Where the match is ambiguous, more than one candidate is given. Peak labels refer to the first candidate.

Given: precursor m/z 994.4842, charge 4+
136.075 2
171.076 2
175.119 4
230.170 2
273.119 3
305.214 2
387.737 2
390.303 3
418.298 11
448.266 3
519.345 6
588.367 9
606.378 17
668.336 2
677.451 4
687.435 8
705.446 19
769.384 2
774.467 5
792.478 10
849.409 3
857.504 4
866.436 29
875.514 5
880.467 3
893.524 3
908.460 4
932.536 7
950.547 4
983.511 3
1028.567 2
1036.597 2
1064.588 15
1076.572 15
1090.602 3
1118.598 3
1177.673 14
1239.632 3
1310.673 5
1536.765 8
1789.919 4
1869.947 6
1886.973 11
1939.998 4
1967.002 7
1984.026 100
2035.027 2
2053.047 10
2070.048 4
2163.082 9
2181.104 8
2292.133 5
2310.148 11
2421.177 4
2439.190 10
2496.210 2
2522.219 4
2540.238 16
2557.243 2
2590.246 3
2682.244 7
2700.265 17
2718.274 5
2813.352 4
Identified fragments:
136.08	immonium Y
175.12	y1
273.12	int(TGN)
305.21	tag ion
390.30	a1
418.30	b1
448.27	int(PPPR)
519.35	b2
588.37	b3-H2O
606.38	b3
668.34	y5
677.45	a4
687.44	b4-H2O
705.45	b4
769.38	y6
774.47	b5-H2O
792.48	b5
849.41	y7-NH3
866.44	y7
875.51	b6-H2O
893.52	b6
932.54	b7-H2O
950.55	b7
983.51	y17-H2O^2
1036.60	a8
1064.59	b8
1076.57	y9
1177.67	b9
1239.63	y10
1310.67	y11
1536.77	y13
1789.92	y15
1869.95	y16-NH3
1886.97	y16
1967.00	y17-NH3
1984.03	y17
2053.05	y18-H3PO4
2181.10	y19-H3PO4
2310.15	y20-H3PO4
2540.24	y22-H3PO4
2700.27	y23-H3PO4
2718.27	b22-H2O
2813.35	y24-H3PO4
Peptide candidates:
#1 [TMTpro]-ITSVSTGNLC[Carbamidomethyl]TEEQS[Phospho]PPPRPEAYPIPTQTYTR - 98%
Modifications: a TMTpro tag on the N-terminus, carbamidomethylation on C10 and phosphorylation on S15 | Elemental formula: C163[13C]7H270N43[15N]2O60PS | Calculated monoisotopic mass: 3973.9094 Da | Precursor error: -0.4 ppm | Share of listed intensity explained: 84% | Protein match: Afadin (Afdn, Q9QZQ1) | Measured neutral mass: 3973.908 Da | Order not fixed by the main ion series: C10-S15, P18-R19, P20-E21, P24-I25, Q28-T31

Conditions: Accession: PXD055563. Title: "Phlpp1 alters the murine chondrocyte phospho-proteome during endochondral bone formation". The origin of the sample is Mus musculus. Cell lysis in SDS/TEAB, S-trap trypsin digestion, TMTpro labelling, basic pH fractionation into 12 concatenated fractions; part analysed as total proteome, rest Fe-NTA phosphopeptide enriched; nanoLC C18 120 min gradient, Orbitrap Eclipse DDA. Conditions of this sample: material: chondrocytes; extract: phosphopeptide enriched (Fe-NTA); fraction: 10. Enzyme used for proteolysis: trypsin.